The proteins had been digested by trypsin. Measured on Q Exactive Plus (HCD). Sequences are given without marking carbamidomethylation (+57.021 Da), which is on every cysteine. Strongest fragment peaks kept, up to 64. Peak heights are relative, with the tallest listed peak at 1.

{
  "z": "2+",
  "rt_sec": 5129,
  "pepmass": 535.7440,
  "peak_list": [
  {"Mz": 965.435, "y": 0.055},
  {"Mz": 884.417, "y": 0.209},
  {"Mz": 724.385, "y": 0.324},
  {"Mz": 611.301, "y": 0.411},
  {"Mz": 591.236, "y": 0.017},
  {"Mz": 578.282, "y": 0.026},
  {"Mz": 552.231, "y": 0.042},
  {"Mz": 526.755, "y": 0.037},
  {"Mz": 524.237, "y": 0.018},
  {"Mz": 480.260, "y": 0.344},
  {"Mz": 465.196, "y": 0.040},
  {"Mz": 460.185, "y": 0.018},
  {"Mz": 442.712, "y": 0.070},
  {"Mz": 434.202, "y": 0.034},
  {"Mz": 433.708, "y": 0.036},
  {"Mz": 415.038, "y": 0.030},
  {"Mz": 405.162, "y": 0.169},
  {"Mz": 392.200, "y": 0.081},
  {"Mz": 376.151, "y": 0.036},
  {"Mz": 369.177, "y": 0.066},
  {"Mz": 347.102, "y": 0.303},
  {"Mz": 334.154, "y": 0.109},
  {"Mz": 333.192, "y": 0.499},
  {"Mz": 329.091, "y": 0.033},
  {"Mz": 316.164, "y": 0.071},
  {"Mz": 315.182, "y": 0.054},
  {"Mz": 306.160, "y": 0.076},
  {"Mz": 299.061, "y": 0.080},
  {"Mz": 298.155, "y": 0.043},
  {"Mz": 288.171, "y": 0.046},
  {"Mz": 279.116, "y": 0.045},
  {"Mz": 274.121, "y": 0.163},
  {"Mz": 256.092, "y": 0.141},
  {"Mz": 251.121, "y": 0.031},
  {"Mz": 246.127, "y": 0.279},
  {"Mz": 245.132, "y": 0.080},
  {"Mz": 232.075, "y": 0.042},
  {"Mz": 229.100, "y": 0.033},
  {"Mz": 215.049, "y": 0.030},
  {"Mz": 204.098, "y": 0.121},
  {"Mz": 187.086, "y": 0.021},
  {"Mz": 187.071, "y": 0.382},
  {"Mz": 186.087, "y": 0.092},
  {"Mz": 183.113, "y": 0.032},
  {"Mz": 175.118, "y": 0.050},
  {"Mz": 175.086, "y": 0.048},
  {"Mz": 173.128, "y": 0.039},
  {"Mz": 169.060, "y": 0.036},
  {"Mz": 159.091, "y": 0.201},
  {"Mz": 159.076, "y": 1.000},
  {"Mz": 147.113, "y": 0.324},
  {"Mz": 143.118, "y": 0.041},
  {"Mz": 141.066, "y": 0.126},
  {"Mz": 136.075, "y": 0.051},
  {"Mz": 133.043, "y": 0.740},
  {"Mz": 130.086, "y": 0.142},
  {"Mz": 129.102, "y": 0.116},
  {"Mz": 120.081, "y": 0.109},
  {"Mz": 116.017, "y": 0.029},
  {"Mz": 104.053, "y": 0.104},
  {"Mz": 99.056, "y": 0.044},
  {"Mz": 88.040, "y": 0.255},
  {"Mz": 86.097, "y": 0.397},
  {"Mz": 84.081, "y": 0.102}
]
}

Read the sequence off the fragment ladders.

The precursor's neutral mass is 1069.473 Da, given m/z 535.7440 and charge 2+.

y series, read from the C-terminus, beginning at water plus a proton (19.018):
y1 147.113: +128.095 = K
y2 333.192: +186.079 = W
y3 480.260: +147.068 = F
y4 611.301: +131.041 = M
y5 724.385: +113.084 = L/I
y6 884.417: +160.032 = C(+57.02)
From the last y ion to the intact peptide (MH+): 186.06 = maybe W, or A + D, or E + G; order not shown

b ladder, starting at 1.007 for a proton, read from the N-terminus:
b? 187.071: +186.064 = maybe W, or A + D, or E + G; order not shown
b? 347.102: +160.031 = C(+57.02)
b? 460.185: +113.083 = L/I

That gives [gap 186.064]CLMFWK; these steps do not settle the rest. Each L may be isoleucine.

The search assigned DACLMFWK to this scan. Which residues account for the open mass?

DA accounts for the 186.064 gap (calc. 186.064).
Peptide mass: 1069.473 Da (calculated).

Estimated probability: 99%
Marked peaks: 84.081: K-NH3 immonium, 86.097: L/I immonium, 88.040: a1, 104.053: M immonium, 120.081: F immonium, 129.102: y1-H2O, 130.086: y1-NH3, 133.043: C(cam) immonium, 147.113: y1, 159.076: a2, 159.091: W immonium, 169.060: b2-H2O, 187.071: b2, 232.075: internal AC, 245.132: internal LM, 246.127: internal CL-CO, 251.121: internal MF-CO, 274.121: internal CL, 279.116: internal MF, 306.160: internal FW-CO, 315.182: y2-H2O, 316.164: y2-NH3, 329.091: b3-H2O, 333.192: y2, 334.154: internal FW, 347.102: b3, 392.200: internal LMF, 405.162: internal CLM, 434.202: y6-NH3++, 442.712: y6++, 460.185: b4, 465.196: internal MFW, 480.260: y3, 552.231: internal CLMF, 578.282: internal LMFW, 611.301: y4, 724.385: y5, 884.417: y6